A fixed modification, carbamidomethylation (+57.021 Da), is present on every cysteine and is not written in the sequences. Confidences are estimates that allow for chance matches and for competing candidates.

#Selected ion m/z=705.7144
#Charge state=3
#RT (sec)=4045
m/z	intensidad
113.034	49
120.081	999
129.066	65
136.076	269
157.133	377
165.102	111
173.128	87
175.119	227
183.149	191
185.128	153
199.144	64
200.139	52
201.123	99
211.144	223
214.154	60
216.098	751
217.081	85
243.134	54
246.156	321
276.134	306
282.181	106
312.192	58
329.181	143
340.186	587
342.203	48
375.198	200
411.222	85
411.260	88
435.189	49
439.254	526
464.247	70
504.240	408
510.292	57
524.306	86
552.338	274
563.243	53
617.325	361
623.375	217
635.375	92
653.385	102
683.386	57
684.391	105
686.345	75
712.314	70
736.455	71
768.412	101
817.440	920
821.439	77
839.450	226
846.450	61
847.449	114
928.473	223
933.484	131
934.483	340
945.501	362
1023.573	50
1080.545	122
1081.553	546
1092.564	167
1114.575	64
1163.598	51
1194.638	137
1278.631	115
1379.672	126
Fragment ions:
- y1 +R, 175.119
- y2 +A, 246.156
- y3 +E, 375.198
- y4 +E, 504.240
- y5 +L, 617.325
- y7 +IS, 817.440
- y8 +Q, 945.501
- y9 +F, 1092.564
- y10 +A, 1163.598
- y11 +N(deam), 1278.631
- y12 +T, 1379.672
- b2 +AL, 185.128
- b3 +P, 282.181
- b5 +LE, 524.306
- b6 +V, 623.375
- b7 +I, 736.455
- b10 +TN(deam)A, 1023.573
- y6-H2O, 686.345
- y8-NH3, 928.473
- y8-H2O^2, 464.247
- a2, 157.133
- IS-CO internal, 173.128
- LP-CO internal, 183.149
- IS internal, 201.123
- LP internal, 211.144
- TN(deam) internal, 217.081
- LE internal, 243.134
- FQ internal, 276.134
- QIS internal, 329.181
- PLE internal, 340.186
- LEV internal, 342.203
- TN(deam)AF internal, 435.189
- PLEV internal, 439.254
- PLEVI internal, 552.338
- PLEVIT internal, 653.385
- immonium F, 120.081
Leading candidate: ALPLEVITN(deam)AFQISLEEAR, probability 0.50; else ALPLEVLTN(deam)AFQISLEEAR, probability 0.50

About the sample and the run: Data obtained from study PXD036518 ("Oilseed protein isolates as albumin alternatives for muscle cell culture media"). Sample conditions: organism: Brassica napus; material: rapeseed protein isolate; extract: alkaline extraction, acid precipitation, soluble at pH 7.2, ultrafiltration 3 kDa. Protease: trypsin. Data were collected with HCD fragmentation on Orbitrap Exploris 480.